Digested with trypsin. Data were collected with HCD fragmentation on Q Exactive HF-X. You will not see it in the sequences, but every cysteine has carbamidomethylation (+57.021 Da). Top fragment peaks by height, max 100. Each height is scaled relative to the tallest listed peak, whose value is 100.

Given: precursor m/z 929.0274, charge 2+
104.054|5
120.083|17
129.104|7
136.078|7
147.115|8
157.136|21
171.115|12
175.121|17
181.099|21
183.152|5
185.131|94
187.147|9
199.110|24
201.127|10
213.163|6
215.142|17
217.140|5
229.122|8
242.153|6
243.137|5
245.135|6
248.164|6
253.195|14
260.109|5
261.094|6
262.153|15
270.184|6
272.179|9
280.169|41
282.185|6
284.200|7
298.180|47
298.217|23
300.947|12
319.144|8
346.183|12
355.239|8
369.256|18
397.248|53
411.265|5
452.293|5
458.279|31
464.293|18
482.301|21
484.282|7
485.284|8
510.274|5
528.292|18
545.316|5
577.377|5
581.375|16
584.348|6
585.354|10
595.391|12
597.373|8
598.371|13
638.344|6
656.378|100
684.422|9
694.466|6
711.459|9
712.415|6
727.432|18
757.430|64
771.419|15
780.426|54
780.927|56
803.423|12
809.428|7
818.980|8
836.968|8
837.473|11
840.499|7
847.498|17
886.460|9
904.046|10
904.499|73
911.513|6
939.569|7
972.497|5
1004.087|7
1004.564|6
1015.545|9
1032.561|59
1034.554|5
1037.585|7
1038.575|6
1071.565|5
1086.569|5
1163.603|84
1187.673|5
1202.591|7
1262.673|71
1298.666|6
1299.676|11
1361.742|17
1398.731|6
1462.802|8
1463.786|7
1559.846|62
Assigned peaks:
656.378,y6
185.131,b2
1163.603,y10
904.499,y8
1262.673,y11
757.430,y7
1559.846,y14
1032.561,y9
780.927,y14++ iso1
780.426,y14++
397.248,int. PTVV
298.180,int. PTV
280.169,int. PTV-H2O
458.279,y4
199.110,int. PT
298.217,b3
181.099,int. PT-H2O
157.136,a2
528.292,int. PTVVM
1361.742,y12
175.121,y1
120.083,imm F
771.419,y14-H2O++
262.153,y2
346.183,int. FTP
171.115,int. PT-CO
595.391,b6
837.473,y15++ iso1
201.127,int. TV
1462.802,y13
836.968,y15++
282.185,int. AIP
577.377,b6-H2O
411.265,int. IPTV
104.054,imm M
260.109,int. MQ
Top candidate: IAIPTVVMQFTPTPVSR
Confidence: almost certain
Competing matches: none
Calculated mass: 1856.0230 Da | Precursor mass error: +9.3 ppm | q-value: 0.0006 | Organism: Carnobacterium maltaromaticum | Peptide ends: one end was not made by the enzyme | Order taken from the database: I1-A2, P12-T13, P14-V15